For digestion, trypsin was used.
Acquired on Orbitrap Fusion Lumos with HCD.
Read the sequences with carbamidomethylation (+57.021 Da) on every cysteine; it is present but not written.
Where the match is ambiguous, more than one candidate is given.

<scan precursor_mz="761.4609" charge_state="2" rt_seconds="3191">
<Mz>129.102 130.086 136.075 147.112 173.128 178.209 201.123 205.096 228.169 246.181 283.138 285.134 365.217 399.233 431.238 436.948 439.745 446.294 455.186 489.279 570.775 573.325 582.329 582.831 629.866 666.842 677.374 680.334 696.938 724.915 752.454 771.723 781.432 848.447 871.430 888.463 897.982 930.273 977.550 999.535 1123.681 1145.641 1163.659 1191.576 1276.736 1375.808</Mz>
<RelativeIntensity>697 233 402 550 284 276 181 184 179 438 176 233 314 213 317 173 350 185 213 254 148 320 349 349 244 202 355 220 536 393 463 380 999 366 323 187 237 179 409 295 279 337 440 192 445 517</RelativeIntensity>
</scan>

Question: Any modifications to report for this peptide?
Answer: Negative.

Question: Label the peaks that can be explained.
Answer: y1 147.112 | y2 246.181 | y4 446.294 | y10 1123.681 | y12²⁺ 696.938 | b3 399.233 | b6 781.432 | b7²⁺ 439.745 | b8 977.550 | b8²⁺ 489.279 | b10 1163.659 | b10²⁺ 582.329 | b11 1276.736 | b12 1375.808 | y1-H2O 129.102 | y1-NH3 130.086 | y2-H2O 228.169 | b10-H2O 1145.641 | b10-H2O²⁺ 573.325 | b11-H2O²⁺ 629.866 | prec-H2O²⁺ 752.454 | int SL-CO 173.128 | int SL 201.123 | b10²⁺ 13C 582.831

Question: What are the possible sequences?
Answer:
  ELRPWVPVVSLVK, confident, 99%